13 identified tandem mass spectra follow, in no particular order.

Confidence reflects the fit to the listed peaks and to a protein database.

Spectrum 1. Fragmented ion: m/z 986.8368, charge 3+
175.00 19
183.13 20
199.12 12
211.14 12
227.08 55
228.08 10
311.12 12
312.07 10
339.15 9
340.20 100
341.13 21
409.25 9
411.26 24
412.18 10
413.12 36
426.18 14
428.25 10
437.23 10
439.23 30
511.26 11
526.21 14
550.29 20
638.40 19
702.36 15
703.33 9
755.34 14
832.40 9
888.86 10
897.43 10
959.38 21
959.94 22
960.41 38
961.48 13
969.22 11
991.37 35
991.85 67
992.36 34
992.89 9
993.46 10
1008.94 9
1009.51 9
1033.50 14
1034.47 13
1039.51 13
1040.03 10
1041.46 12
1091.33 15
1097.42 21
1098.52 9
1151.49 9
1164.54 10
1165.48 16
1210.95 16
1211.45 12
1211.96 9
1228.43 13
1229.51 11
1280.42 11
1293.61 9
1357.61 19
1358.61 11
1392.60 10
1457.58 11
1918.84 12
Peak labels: y1 = 175.00, b2-H2O = 183.13, b3-H2O = 311.12, b4-NH3 = 409.25, b4 = 426.18, a5 = 511.26, y6 = 702.36, y8 = 960.41, y8 M+1 = 961.48, y17^2 = 991.85, y18^2 = 1041.46, y9 or y19^2 = 1097.42, y21^2 = 1210.95, y10-NH3 = 1211.45, y10 = 1228.43, y10 M+1 = 1229.51, y11 = 1357.61, y11 M+1 = 1358.61, b25^2 = 1392.60
Interpretation: LSQPLPEIVPAEDIVEMHEEPLM(+15.99)AVR
Chance of being right: 90%
Modifications: oxidation on M23 | Precursor mass error: +0.2 ppm | Share of listed intensity explained: 31% | Protein's organism: Trichodesmium erythraeum | Residues the ladder does not order: L1-P4, P6-I8, P10-V15, M17-H18, P21-V25

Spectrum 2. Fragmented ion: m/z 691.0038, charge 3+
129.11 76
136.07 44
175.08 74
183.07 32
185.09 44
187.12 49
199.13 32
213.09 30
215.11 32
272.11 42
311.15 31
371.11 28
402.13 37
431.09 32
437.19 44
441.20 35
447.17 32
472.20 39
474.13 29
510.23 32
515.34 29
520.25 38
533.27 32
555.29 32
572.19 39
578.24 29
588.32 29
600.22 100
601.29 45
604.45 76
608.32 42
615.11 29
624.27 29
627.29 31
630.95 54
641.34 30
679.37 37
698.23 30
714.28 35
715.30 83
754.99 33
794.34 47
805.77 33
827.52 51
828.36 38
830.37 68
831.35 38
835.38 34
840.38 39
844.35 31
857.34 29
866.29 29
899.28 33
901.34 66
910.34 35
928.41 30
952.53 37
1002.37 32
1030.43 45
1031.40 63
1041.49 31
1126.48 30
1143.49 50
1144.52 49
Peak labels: immonium Y = 136.07, y1 = 175.08, b3^2 = 187.12, y3 = 437.19, y9^2 = 572.19, b5 or y4 = 600.22, b6 = 714.28, y5 = 715.30, y6 = 830.37, y6 M+1 = 831.35, b15^2 = 899.28, y7 = 901.34, b8 = 928.41, y8 = 1030.43, b9 = 1041.49, y9 = 1143.49
Interpretation: KDENINLTLEADDYYVR
Chance of being right: 99%
Modifications: none | Precursor mass error: -0.5 ppm | Share of listed intensity explained: 32% | Protein's organism: Trichodesmium erythraeum | Residues the ladder does not order: K1-E3, N4-N6, L7-T8, D13-Y14

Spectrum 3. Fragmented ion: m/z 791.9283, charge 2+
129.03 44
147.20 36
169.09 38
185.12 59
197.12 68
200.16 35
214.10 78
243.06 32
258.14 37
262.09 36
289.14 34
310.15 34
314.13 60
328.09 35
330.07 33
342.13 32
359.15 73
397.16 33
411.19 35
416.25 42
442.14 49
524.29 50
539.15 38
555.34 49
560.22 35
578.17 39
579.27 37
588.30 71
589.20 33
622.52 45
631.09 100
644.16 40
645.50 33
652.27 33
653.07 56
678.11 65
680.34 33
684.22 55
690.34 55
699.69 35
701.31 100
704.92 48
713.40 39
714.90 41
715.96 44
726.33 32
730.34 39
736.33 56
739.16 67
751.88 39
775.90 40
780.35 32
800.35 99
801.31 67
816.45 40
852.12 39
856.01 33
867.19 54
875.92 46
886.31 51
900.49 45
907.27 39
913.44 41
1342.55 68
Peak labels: y1-H2O = 129.03, y1 = 147.20, a2 = 214.10, y2 = 262.09, y3 = 359.15, b5 = 555.34, y6 = 690.34, b7 = 780.35, y8 = 900.49
Interpretation: QIPTDQPIIFAPDK
Chance of being right: 99%
Modifications: none | Precursor mass error: +1.1 ppm | Share of listed intensity explained: 15% | Protein's organism: Trichodesmium erythraeum | Residues the ladder does not order: Q1-D5, I9-A11

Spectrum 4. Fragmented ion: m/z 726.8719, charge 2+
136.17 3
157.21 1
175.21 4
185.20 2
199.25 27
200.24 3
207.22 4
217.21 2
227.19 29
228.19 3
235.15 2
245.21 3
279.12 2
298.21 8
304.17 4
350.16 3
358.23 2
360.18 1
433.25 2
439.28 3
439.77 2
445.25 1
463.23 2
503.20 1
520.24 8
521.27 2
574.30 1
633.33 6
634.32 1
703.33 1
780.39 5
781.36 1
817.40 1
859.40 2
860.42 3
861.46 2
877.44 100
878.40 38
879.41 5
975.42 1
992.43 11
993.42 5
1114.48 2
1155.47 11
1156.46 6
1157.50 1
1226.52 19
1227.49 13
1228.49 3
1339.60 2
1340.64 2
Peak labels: immonium Y = 136.17, y1 = 175.21, a2 = 199.25, b2 = 227.19, b3 = 298.21, y2 = 304.17, y7^2 = 439.28, y4 = 520.24, y4 M+1 = 521.27, y5 = 633.33, y5 M+1 = 634.32, y6 = 780.39, y6 M+1 = 781.36, y7-H2O = 859.40, y7-NH3 = 860.42, y7-NH3 M+1 = 861.46, y7 = 877.44, y7 M+1 = 878.40, y8 = 992.43, y8 M+1 = 993.42, y9 = 1155.47, y9 M+1 = 1156.46, y10 = 1226.52, y10 M+1 = 1227.49, y11 = 1339.60, y11 M+1 = 1340.64
Interpretation: ILAYDPFISEER
Chance of being right: 99%
Modifications: none | Precursor mass error: -0.3 ppm | Share of listed intensity explained: 86% | Protein's organism: Trichodesmium erythraeum | Residues the ladder does not order: S9-E10

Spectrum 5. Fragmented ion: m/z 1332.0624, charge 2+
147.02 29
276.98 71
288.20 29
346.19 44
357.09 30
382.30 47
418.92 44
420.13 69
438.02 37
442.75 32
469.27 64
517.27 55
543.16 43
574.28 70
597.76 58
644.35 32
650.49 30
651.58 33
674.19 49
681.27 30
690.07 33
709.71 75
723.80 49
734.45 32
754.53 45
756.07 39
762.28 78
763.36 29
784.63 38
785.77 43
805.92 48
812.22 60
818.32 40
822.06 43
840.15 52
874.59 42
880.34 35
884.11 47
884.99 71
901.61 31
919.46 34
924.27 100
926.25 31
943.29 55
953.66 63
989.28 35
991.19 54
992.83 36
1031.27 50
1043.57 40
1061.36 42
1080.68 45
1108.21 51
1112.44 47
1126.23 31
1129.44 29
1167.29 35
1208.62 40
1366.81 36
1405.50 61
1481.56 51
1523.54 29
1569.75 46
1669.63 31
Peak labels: y2 = 288.20, y4 = 517.27, y5 = 574.28, y7 = 762.28, y7 M+1 = 763.36, y10 = 1061.36, y14 = 1481.56, y16 = 1669.63
Interpretation: EC(+57.02)FEVAEETSGEFSGQNTSGDNLR
Chance of being right: 90%
Modifications: carbamidomethylation on C2 | Precursor mass error: +0.5 ppm | Share of listed intensity explained: 13% | Protein's organism: Trichodesmium erythraeum | Residues the ladder does not order: E1-E8, T9-S10, G11-S14, G15-N17, T18-S19, D21-N22, L23-R24

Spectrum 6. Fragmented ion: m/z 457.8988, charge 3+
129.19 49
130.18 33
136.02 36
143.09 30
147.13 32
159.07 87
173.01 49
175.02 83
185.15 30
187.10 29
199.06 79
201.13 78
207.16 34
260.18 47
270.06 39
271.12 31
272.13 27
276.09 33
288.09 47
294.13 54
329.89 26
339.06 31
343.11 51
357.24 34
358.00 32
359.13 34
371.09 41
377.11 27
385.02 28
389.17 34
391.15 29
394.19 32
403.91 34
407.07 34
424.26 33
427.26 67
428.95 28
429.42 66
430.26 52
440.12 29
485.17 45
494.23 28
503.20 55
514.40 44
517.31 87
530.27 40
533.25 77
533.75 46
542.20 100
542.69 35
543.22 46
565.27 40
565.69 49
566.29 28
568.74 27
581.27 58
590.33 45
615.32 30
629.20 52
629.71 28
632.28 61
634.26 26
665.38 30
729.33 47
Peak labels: y1 = 147.13, a2 = 173.01, b2 = 201.13, a3 = 260.18, b3 = 288.09, y2 = 294.13, b4 = 359.13, y7-H2O^2 = 391.15, y3 = 407.07, b9^2 = 440.12, y4 = 494.23, y10^2 = 542.69, y5 = 581.27
Interpretation: AESALTAFSSIM(+15.99)K
Chance of being right: 98%
Modifications: oxidation on M12 | Precursor mass error: -0.4 ppm | Share of listed intensity explained: 20% | Protein's organism: Trichodesmium erythraeum | Residues the ladder does not order: A1-E2, L5-F8

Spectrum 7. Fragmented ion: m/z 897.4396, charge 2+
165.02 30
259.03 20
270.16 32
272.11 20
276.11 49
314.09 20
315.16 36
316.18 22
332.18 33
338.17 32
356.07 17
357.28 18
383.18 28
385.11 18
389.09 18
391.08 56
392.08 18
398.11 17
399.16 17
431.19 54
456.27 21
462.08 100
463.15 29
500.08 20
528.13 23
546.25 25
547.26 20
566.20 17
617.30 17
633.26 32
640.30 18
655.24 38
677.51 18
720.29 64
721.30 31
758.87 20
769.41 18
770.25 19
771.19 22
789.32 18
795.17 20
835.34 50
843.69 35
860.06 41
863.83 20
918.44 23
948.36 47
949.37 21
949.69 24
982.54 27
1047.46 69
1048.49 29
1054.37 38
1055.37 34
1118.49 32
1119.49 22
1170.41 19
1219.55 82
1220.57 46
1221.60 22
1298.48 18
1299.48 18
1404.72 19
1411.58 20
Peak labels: b3 = 270.16, y2 = 338.17, b4 = 383.18, y5 = 655.24, y6 = 770.25, y8 = 1054.37, y10 = 1298.48, y11 = 1411.58
Interpretation: IGVLIEDHFDSTEYR
Chance of being right: 90%
Modifications: none | Precursor mass error: +0.8 ppm | Share of listed intensity explained: 12% | Protein's organism: Trichodesmium erythraeum | Residues the ladder does not order: I1-V3, E6-D7, H8-F9, S11-E13, Y14-R15

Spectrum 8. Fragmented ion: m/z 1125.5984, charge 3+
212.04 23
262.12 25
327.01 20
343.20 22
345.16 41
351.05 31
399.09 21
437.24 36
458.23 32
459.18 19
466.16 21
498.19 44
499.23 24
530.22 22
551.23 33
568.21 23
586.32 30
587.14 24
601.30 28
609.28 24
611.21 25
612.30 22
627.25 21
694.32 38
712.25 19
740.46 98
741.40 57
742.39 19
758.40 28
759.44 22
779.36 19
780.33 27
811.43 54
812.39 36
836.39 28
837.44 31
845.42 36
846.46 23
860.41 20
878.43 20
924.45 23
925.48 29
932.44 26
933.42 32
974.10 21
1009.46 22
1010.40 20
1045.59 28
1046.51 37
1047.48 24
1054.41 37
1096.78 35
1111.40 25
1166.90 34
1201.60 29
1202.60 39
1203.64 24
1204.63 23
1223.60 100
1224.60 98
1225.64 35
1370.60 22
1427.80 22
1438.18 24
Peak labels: b3 = 345.16, b4 = 458.23, y4 = 530.22, b5-H2O = 568.21, b5 = 586.32, y6 = 740.46, y6 M+1 = 741.40, b7-NH3 = 779.36, y7 = 811.43, y7 M+1 = 812.39, y8 = 924.45, b8 = 925.48, b22-H2O^2 = 1166.90, y11 = 1223.60
Interpretation: DTQLQPLEPGDEVITPAVTFPTTLAPIIQNR
Chance of being right: 90%
Modifications: none | Precursor mass error: -1.1 ppm | Share of listed intensity explained: 30% | Protein's organism: Trichodesmium erythraeum | Residues the ladder does not order: D1-Q3, P6-E8, P9-F20, P21-T23, P26-I27, I28-R31

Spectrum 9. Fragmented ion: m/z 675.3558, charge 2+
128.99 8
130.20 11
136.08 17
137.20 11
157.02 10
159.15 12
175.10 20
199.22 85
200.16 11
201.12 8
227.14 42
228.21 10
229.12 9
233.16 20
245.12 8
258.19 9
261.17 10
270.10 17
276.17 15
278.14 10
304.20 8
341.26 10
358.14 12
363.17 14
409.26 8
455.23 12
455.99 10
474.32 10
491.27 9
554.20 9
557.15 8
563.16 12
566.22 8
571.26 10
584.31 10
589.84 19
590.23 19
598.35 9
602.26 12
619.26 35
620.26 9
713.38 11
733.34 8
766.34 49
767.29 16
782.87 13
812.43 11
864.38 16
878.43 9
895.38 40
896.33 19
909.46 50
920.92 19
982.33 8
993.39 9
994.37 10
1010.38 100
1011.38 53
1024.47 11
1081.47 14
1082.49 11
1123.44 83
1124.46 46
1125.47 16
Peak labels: y1-H2O = 157.02, y1 = 175.10, a2 = 199.22, b2 = 227.14, y2 = 276.17, y3 = 363.17, b4 = 455.23, y4 = 491.27, b5-H2O = 566.22, b5 = 584.31, y5-NH3 = 602.26, y5 = 619.26, y5 M+1 = 620.26, b6-H2O = 713.38, y6 = 766.34, y6 M+1 = 767.29, y7 = 895.38, y7 M+1 = 896.33, y8-NH3 = 993.39, y8 = 1010.38, y8 M+1 = 1011.38, y9 = 1123.44, y9 M+1 = 1124.46
Interpretation: LLLDEFQQSTR
Chance of being right: 99%
Modifications: none | Precursor mass error: -1.2 ppm | Share of listed intensity explained: 58% | Protein's organism: Trichodesmium erythraeum | Residues the ladder does not order: none

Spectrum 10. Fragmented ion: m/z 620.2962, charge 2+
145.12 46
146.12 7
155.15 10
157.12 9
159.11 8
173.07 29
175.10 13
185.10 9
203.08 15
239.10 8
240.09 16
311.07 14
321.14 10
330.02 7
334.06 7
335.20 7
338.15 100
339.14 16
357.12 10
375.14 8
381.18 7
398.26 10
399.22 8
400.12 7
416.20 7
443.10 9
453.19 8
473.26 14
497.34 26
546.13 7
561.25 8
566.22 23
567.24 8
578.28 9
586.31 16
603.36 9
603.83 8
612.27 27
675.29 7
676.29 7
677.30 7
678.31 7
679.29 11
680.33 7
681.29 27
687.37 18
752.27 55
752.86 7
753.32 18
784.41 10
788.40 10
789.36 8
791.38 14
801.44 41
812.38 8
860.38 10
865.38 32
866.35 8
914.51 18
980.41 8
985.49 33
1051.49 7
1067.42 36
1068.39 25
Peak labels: a2 = 145.12, y1-H2O = 157.12, b2 = 173.07, y1 = 175.10, y2-NH3 = 321.14, y2 = 338.15, b4-H2O = 357.12, b4 = 375.14, y3 = 453.19, y4 = 566.22, y4 M+1 = 567.24, y5 = 681.29, y6 = 752.27, y7 = 865.38, y7 M+1 = 866.35, y8 = 980.41, y9 = 1067.42, y9 M+1 = 1068.39
Interpretation: TASDIADIDYR
Chance of being right: 99%
Modifications: none | Precursor mass error: -0.0 ppm | Share of listed intensity explained: 46% | Protein's organism: Trichodesmium erythraeum | Residues the ladder does not order: T1-A2

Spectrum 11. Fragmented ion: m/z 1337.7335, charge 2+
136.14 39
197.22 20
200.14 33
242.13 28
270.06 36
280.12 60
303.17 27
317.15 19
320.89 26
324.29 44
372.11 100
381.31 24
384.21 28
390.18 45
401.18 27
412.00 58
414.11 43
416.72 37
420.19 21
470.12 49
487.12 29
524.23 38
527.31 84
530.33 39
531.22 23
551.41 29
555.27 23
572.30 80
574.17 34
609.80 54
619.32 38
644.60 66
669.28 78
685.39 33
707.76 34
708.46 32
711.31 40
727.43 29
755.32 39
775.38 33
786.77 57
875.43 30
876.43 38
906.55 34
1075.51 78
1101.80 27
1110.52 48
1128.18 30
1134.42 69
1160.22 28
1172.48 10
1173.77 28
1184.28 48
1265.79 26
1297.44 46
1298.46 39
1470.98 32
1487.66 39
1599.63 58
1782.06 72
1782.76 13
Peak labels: b2 = 242.13, y2 = 303.17, b5 = 487.12, b6 = 574.17, y6-NH3 = 727.43, b8-NH3 = 775.38, y7 = 875.43, b9-NH3 = 876.43, y9 = 1101.80, y10 = 1172.48, y23^2 = 1173.77, y17 = 1782.06
Interpretation: QLSGTSFATPVVSGVAALLMSLQLQR
Chance of being right: 90%
Modifications: none | Precursor mass error: +0.0 ppm | Share of listed intensity explained: 16% | Protein's organism: Trichodesmium erythraeum | Residues the ladder does not order: Q1-L2, G4-T5, F7-T9, P10-A16, M20-L24, Q25-R26

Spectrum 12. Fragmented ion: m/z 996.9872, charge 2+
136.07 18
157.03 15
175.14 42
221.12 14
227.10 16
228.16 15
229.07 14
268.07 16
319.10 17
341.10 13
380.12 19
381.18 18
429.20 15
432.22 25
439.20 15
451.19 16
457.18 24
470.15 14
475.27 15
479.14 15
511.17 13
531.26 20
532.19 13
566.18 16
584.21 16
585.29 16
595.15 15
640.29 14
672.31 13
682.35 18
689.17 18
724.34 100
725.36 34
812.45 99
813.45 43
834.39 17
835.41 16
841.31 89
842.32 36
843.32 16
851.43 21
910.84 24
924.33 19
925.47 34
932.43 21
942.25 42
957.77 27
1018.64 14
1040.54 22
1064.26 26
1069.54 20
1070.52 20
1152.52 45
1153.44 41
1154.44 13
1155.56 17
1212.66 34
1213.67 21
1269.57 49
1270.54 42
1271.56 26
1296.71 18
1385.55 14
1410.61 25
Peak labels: immonium Y = 136.07, y1-H2O = 157.03, y1 = 175.14, b2 = 268.07, b3-NH3 = 380.12, b4-NH3 = 479.14, y4-H2O = 566.18, y4 = 584.21, b6 = 724.34, b6 M+1 = 725.36, y7 = 841.31, y7 M+1 = 842.32, b8 = 924.33, y9 = 1069.54, b10 = 1152.52, b10 M+1 = 1153.44, y11 = 1269.57, y11 M+1 = 1270.54
Interpretation: (-17.03)-QREVIDAELDAGEYFVR
Chance of being right: 90%
Modifications: cyclisation to pyroglutamate on the N-terminus | Precursor mass error: +0.5 ppm | Share of listed intensity explained: 39% | Protein's organism: Trichodesmium erythraeum | Residues the ladder does not order: Q1-R2, E3-D6, A7-E8, L9-D10, A11-E13, Y14-V16

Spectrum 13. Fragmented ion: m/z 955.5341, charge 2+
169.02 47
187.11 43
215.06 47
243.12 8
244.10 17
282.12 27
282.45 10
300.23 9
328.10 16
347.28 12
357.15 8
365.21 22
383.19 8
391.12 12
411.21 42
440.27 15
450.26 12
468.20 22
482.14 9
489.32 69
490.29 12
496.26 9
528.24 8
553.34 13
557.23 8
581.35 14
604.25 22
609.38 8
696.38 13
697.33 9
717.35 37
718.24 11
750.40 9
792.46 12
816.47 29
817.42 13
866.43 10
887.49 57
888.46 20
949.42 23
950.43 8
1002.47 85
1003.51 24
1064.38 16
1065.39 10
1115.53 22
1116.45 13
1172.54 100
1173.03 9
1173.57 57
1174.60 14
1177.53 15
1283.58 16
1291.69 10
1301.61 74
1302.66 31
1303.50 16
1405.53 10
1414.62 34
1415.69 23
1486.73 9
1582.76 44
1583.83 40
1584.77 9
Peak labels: a2 = 187.11, b2 = 215.06, a3 = 300.23, b3 = 328.10, y3 = 347.28, a5 = 468.20, y5 = 489.32, y5 M+1 = 490.29, b5 = 496.26, a6 = 581.35, y6 = 604.25, b6 = 609.38, y7 = 717.35, y7 M+1 = 718.24, y8 = 816.47, y8 M+1 = 817.42, y9 = 887.49, y9 M+1 = 888.46, y10 = 1002.47, y10 M+1 = 1003.51, y11 = 1115.53, y11 M+1 = 1116.45, y12 = 1172.54, y13-H2O = 1283.58, y13 = 1301.61, y13 M+1 = 1302.66, y14 = 1414.62, y14 M+1 = 1415.69, y16 = 1582.76, y16 M+1 = 1583.83
Interpretation: TLIPALEGIDAVIDAATAR
Chance of being right: 99%
Modifications: none | Precursor mass error: +0.8 ppm | Share of listed intensity explained: 65% | Protein's organism: Trichodesmium erythraeum | Residues the ladder does not order: T1-L2, P4-A5, T17-R19

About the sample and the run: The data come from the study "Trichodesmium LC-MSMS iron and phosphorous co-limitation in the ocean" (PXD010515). Taxonomy: Trichodesmium erythraeum IMS101. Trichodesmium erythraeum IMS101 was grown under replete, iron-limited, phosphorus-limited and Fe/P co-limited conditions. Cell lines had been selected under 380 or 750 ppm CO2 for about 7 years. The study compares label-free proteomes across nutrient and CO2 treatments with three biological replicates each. Experimental condition: strain: IMS101. Proteolytic enzyme: trypsin. Measurements were performed with Orbitrap Fusion as the instrument. Fragments were measured at unit resolution, so match them within 0.5 m/z.